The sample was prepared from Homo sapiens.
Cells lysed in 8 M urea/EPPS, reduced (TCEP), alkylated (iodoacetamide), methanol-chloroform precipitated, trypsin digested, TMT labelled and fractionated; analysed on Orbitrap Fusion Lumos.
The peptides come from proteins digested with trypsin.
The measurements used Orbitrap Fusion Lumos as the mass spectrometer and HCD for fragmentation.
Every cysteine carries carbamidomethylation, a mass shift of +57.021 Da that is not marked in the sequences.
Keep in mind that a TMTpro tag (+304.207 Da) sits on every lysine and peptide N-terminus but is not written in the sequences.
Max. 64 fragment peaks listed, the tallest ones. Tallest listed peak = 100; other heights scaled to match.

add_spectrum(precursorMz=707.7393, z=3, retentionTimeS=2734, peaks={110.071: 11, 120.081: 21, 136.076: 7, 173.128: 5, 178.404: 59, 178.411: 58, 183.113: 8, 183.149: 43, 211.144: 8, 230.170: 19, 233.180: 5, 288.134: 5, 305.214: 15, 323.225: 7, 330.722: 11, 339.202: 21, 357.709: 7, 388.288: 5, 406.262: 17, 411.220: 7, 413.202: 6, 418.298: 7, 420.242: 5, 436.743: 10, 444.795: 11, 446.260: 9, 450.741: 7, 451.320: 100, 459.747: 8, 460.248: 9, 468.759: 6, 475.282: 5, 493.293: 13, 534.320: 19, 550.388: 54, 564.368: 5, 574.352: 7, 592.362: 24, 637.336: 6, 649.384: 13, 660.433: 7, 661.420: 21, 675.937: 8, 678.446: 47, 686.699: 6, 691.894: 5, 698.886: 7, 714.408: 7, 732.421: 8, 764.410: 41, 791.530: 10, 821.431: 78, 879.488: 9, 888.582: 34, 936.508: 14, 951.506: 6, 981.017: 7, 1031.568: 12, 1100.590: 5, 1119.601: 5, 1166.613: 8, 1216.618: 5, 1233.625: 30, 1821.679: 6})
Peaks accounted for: 451.320 -> y1; 821.431 -> b6; 550.388 -> y2; 678.446 -> y3; 183.149 -> int(PL-CO); 764.410 -> b5; 888.582 -> y5; 1233.625 -> b10; 592.362 -> b3; 339.202 -> int(PIQ); 661.420 -> y3-NH3; 406.262 -> b1; 305.214 -> tag ion; 493.293 -> b2; 649.384 -> b4; 1031.568 -> b8; 444.795 -> y5 2+; 791.530 -> y4; 211.144 -> int(PL); 660.433 -> y3-H2O; 574.352 -> b3-H2O; 413.202 -> int(PLSD); 1100.590 -> b9-H2O; 475.282 -> b2-H2O; 564.368 -> a3
Hits:
- TSVGDGPLSDPIQVK (almost certain)
PTMs: only the fixed ones
Monoisotopic mass: 2120.1974 Da
Mass error: -0.6 ppm
Share of listed intensity explained: 60%
Bonds covered: 12 of 14
Source protein: Receptor-type tyrosine-protein phosphatase S (PTPRS, Q13332)
Position in protein: 505-519
Organism: Homo sapiens
Observed mass: 2120.196 Da
Peptide ends: one end was not made by the enzyme
Order not shown by the fragments: P7-L8, S9-D10